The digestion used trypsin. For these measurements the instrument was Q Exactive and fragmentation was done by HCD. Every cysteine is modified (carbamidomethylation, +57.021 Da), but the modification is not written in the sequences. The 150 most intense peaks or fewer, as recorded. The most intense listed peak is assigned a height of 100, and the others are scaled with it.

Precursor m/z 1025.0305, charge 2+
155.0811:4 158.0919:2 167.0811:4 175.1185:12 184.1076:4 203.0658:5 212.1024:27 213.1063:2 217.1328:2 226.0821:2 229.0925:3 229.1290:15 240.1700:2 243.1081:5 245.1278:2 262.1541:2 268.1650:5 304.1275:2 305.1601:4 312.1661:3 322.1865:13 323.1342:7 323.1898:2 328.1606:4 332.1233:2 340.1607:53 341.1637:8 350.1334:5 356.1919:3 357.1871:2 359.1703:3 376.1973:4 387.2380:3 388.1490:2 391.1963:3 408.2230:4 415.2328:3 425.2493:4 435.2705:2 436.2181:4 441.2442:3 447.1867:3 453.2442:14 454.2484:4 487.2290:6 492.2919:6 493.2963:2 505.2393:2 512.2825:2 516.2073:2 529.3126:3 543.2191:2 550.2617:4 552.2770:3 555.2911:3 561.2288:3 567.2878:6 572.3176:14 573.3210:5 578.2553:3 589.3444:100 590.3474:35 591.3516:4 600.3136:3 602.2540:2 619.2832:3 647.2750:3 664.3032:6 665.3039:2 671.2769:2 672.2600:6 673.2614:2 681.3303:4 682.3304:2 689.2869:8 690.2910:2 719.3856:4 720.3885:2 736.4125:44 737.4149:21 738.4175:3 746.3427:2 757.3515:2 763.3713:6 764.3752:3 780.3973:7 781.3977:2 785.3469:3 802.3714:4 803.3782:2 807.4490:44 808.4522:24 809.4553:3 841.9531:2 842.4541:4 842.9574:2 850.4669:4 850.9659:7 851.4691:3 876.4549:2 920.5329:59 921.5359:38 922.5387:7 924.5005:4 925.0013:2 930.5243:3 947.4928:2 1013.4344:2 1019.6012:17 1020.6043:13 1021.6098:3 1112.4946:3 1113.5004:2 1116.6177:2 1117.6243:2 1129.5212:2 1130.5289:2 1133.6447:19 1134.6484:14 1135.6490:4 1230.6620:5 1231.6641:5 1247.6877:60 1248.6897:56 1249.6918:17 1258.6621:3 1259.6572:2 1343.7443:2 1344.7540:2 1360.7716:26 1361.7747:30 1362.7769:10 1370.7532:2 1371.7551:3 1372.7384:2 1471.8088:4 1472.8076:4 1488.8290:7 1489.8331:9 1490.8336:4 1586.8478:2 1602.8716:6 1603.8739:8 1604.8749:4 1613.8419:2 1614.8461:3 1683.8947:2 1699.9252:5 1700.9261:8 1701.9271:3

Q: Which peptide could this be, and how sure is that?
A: SDFPNQINNVLAFPGIFR, confident, 99%

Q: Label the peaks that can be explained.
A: y1 175.1185, y2 322.1865, y3 435.2705, y4 492.2919, y5 589.3444, y6 736.4125, y7 807.4490, y8 920.5329, y9 1019.6012, y10 1133.6447, y11 1247.6877, y12 1360.7716, y13 1488.8290, y14 1602.8716, y15 1699.9252, y15++ 850.4669, b2 203.0658, b3 350.1334, b4 447.1867, b5 561.2288, b6 689.2869, b7 802.3714, b10 1129.5212, y1-NH3 158.0919, y2-NH3 305.1601, y5-NH3 572.3176, y6-NH3 719.3856, y10-NH3 1116.6177, y11-NH3 1230.6620, y12-NH3 1343.7443, y13-NH3 1471.8088, y15-NH3++ 841.9531, b3-H2O 332.1233, b5-H2O 543.2191, b6-H2O 671.2769, b6-NH3 672.2600, b7-NH3 785.3469, b9-NH3 1013.4344, b10-NH3 1112.4946, PG internal 155.0811, PN-CO internal 184.1076, PN internal 212.1024, FP-CO internal 217.1328, NN internal 229.0925, NQ internal 243.1081, FP internal 245.1278, PGI internal 268.1650, NNV internal 328.1606, PNQ internal 340.1607, NQI internal 356.1919, FPN internal 359.1703, FPGI internal 415.2328, INNV internal 441.2442, PNQI internal 453.2442, FPNQ internal 487.2290, PNQIN internal 567.2878, PNQINN internal 681.3303, PN internal 13C 213.1063, y2 13C 323.1898, PNQ internal 13C 341.1637, PNQI internal 13C 454.2484, y4 13C 493.2963, y5-NH3 13C 573.3210, y5 13C 590.3474, y5 13C2 591.3516, b6-NH3 13C 673.2614, PNQINN internal 13C 682.3304, b6 13C 690.2910, y6-NH3 13C 720.3885, y6 13C 737.4149, y6 13C2 738.4175, b7 13C 803.3782, y7 13C 808.4522, y7 13C2 809.4553, y15-NH3++ 13C 842.4541, y15-NH3++ 13C2 842.9574, y15++ 13C 850.9659, y15++ 13C2 851.4691, y8 13C 921.5359, y8 13C2 922.5387, y9 13C 1020.6043, y9 13C2 1021.6098, b10-NH3 13C 1113.5004, y10-NH3 13C 1117.6243, b10 13C 1130.5289, y10 13C 1134.6484, y10 13C2 1135.6490, y11-NH3 13C 1231.6641, y11 13C 1248.6897, y11 13C2 1249.6918, y12-NH3 13C 1344.7540, y12 13C 1361.7747, y12 13C2 1362.7769, y13-NH3 13C 1472.8076, y13 13C 1489.8331, y13 13C2 1490.8336, y14 13C 1603.8739, y14 13C2 1604.8749, y15 13C 1700.9261, y15 13C2 1701.9271